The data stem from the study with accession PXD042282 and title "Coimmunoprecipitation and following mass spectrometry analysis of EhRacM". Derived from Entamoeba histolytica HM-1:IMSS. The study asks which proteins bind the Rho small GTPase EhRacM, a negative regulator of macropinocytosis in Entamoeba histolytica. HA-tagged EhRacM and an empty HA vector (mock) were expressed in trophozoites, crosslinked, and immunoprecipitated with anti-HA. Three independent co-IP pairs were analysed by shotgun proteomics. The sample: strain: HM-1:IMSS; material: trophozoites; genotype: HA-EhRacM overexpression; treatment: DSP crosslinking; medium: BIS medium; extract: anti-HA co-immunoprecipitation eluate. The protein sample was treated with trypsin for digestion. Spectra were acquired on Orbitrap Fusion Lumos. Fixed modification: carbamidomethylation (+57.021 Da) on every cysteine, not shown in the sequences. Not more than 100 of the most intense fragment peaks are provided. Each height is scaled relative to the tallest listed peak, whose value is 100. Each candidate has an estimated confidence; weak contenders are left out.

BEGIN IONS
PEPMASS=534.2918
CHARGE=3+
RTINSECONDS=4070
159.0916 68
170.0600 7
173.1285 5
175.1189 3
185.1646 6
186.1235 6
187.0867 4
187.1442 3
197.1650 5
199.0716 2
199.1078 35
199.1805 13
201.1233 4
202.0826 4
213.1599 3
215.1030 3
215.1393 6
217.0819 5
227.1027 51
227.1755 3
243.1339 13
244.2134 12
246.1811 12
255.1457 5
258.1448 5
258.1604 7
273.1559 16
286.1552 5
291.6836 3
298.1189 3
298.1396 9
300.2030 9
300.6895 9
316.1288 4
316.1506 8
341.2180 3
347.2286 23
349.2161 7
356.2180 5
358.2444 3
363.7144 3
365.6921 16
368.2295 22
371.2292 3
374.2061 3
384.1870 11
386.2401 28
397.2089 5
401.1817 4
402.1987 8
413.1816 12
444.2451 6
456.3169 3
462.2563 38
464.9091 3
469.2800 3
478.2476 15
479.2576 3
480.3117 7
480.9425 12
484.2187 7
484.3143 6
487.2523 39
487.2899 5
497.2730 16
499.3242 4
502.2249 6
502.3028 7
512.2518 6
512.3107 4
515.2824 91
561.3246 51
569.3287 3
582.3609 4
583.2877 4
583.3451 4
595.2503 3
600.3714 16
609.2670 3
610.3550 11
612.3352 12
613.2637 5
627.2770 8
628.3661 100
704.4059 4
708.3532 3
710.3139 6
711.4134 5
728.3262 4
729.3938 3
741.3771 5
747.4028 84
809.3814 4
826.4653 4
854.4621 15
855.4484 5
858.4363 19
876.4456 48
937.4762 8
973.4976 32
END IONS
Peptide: SGKLEIPEWVDTVK
How sure: 0.99
Mods: none; Molecular formula: C73H117N17O23; Monoisotopic mass: 1599.8508 Da; Share of listed intensity explained: 80%; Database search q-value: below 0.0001; Precursor neutral mass: 1599.854 Da
Peak assignments:
  159.0916 imm(W)
  173.1285 internal TV-28
  186.1235 internal GK
  199.0716 internal DT-18
  199.1078 internal PE-28
  201.1233 internal TV
  215.1030 internal VD
  215.1393 internal LE-28
  217.0819 internal DT
  227.1027 internal PE
  243.1339 internal LE
  246.1811 y2
  255.1457 b3-18
  258.1448 b5^2+
  258.1604 internal WV-28
  273.1559 b3
  286.1552 internal WV
  298.1189 internal EW-18
  298.1396 internal VDT-18
  316.1288 internal EW
  316.1506 internal VDT
  347.2286 y3
  356.2180 internal LEI
  358.2444 a4
  365.6921 y6-17^2+
  368.2295 b4-18
  371.2292 internal KLE
  374.2061 y6^2+
  386.2401 b4
  401.1817 internal WVD
  413.1816 internal PEW
  444.2451 y4-18
  462.2563 y4
  478.2476 y8-18^2+
  484.3143 internal KLEI
  487.2523 y8^2+
  487.2899 a5
  497.2730 b5-18
  512.2518 internal PEWV
  515.2824 b5
  561.3246 y5
  600.3714 a6
  610.3550 b6-18
  627.2770 internal PEWVD
  628.3661 b6
  728.3262 internal PEWVDT
  729.3938 y6-18
  747.4028 y6
  826.4653 a8
  854.4621 b8
  858.4363 y7-18
  876.4456 y7
  973.4976 y8